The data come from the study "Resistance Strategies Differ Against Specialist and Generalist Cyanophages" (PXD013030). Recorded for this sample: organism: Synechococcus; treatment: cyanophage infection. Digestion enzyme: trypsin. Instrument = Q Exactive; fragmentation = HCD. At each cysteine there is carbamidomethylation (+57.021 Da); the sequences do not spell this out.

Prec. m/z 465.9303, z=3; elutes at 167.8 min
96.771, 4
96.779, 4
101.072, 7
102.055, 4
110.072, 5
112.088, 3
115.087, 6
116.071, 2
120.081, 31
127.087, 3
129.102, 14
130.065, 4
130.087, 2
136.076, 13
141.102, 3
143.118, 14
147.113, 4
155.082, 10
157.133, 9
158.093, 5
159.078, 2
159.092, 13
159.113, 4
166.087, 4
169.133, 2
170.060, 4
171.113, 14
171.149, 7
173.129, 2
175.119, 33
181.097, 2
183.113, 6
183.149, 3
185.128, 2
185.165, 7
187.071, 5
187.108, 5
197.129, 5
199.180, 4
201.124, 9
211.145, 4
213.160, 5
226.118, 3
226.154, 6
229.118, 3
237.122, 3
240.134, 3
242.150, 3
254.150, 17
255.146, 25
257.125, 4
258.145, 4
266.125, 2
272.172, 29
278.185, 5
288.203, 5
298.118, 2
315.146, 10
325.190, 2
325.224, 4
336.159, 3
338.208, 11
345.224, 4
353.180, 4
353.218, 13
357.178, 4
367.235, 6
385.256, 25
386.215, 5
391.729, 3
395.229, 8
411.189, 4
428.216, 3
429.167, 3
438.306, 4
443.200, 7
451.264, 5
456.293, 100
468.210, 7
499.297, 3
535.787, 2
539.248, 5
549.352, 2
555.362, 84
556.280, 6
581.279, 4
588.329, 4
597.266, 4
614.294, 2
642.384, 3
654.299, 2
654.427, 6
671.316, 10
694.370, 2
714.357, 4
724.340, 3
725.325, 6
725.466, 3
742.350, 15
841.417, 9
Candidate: WQQLDAVVAIPR
Est. probability: 0.99
Mods: none
Formula: C64H102N18O17
Theoretical neutral mass: 1394.7670 Da
Intensity explained: 60%
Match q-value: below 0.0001
Neutral mass: 1394.769 Da
Order not shown by the fragments: W1-Q2
Ion assignments: Imm-Q = 101.07, Imm-R-NH3 = 112.09, int. AV-CO = 143.12, int. AI-CO = 157.13, y1-NH3 = 158.09, int. DA-CO = 159.08, Imm-W = 159.09, int. AV = 171.11, y1 = 175.12, int. IP-CO = 183.15, int. AI = 185.13, int. DA = 187.07, int. LD-CO = 201.12, int. IP = 211.15, int. LD = 229.12, int. QL = 242.15, y2-NH3 = 255.15, int. QQ = 257.13, y2 = 272.17, y5++ = 278.19, b2-NH3 = 298.12, b2 = 315.15, int. QLD = 357.18, y3 = 385.26, int. QLDA = 428.22, b3 = 443.20, y4 = 456.29, y5 = 555.36, b4 = 556.28, y6 = 654.43, b5 = 671.32, a6 = 714.36, b6-H2O = 724.34, b6-NH3 = 725.33, y7 = 725.47, b6 = 742.35, b7 = 841.42